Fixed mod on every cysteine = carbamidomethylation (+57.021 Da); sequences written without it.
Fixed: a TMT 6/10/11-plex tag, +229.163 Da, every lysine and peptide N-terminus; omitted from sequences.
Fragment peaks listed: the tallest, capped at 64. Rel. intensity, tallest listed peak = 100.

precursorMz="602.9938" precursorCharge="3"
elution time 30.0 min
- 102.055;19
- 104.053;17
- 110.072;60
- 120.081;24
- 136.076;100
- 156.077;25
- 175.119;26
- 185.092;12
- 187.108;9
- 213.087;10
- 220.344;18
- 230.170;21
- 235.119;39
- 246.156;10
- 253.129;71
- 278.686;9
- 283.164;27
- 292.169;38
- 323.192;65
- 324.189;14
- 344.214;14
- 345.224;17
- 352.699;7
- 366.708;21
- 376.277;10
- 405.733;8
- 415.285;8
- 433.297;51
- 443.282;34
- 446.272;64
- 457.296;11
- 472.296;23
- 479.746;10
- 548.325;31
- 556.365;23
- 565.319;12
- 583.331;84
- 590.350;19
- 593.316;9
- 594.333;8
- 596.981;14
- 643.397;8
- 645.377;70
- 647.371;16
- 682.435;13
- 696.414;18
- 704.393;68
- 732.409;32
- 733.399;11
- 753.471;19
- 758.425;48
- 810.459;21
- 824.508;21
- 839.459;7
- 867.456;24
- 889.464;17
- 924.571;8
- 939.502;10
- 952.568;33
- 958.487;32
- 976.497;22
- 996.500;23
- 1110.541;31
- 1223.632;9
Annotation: 104.053 immonium M | 230.170 whole tag | 323.192 y4 2+ | 366.708 y5 2+ | 376.277 y1 | 415.285 y2-H2O | 433.297 y2 | 457.296 b2 | 548.325 y3 | 556.365 b3 | 643.397 b4 | 645.377 y4 | 732.409 y5 | 758.425 b5 | 889.464 b6 | 958.487 b7-H2O | 976.497 b7
What it could be:
#1 QVVSDMSVSPDGK (99%)
PTMs: only the fixed ones | Theoretical neutral mass: 1805.9599 Da | Backbone bonds with an ion: 11 of 12 | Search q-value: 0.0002 | Residues whose order the peaks leave open: Q1-V2
Further peaks fit a co-eluting peptide: NVFGGYENIHTVAR (3+), giving 175.119 y1 | 246.156 y2 | 345.224 y3 | 443.282 b2 | 446.272 y4 | 583.331 y5 | 590.350 b3 | 647.371 b4 | 696.414 y6 | 704.393 b5 | 810.459 y7 | 867.456 b6 | 939.502 y8 | 996.500 b7 | 1110.541 b8 | 1223.632 b9

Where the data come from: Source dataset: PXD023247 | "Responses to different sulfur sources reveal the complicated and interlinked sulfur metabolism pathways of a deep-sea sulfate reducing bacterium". Sampled organism(s): Oceanidesulfovibrio marinus. Recorded for this sample: run type: fraction series; strain: CS1; material: cells. Digestion enzyme: trypsin. Data were collected with HCD fragmentation on Q Exactive Plus.